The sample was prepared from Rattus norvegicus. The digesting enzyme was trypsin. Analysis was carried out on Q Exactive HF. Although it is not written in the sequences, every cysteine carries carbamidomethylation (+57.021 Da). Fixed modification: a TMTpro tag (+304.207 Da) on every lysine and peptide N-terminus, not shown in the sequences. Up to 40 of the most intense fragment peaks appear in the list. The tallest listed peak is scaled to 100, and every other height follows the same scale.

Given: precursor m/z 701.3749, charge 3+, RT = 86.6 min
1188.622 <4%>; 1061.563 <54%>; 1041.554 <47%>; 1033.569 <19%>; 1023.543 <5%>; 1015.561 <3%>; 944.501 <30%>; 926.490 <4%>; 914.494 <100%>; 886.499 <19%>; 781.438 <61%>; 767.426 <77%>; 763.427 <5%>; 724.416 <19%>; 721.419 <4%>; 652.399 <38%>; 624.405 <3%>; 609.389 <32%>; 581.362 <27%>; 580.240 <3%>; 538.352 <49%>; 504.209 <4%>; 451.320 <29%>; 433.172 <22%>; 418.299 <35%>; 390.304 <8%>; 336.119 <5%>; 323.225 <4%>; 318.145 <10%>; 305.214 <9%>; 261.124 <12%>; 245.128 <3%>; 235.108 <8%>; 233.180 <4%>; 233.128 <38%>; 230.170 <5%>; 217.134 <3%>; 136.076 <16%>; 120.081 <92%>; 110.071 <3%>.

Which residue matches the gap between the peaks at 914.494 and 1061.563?
The observed gap, 147.069, agrees with the residue mass of phenylalanine (F), 147.068.

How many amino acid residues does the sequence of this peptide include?
A total of 13 residues.

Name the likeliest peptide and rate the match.
IYAN[+0.9840]FFPYGDASK (prob. 0.99)

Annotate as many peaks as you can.
- 451.320: y_1
- 538.352: y_2
- 609.389: y_3
- 724.416: y_4
- 781.438: y_5
- 944.501: y_6
- 1041.554: y_7
- 1188.622: y_8
- 418.299: b_1
- 581.362: b_2
- 652.399: b_3
- 767.426: b_4
- 914.494: b_5
- 1061.563: b_6
- 763.427: y_5-H2O
- 926.490: y_6-H2O
- 1023.543: y_7-H2O
- 390.304: a_1
- 624.405: a_3
- 886.499: a_5
- 1033.569: a_6
- 217.134: internal FP-CO
- 233.128: internal PY-CO
- 235.108: internal YA
- 245.128: internal FP
- 261.124: internal PY
- 318.145: internal PYG
- 336.119: internal YGD
- 433.172: internal PYGD
- 504.209: internal PYGDA
- 120.081: immonium F
- 136.076: immonium Y
- 305.214: intact tag

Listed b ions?
b1, b2, b3, b4, b5 and b6.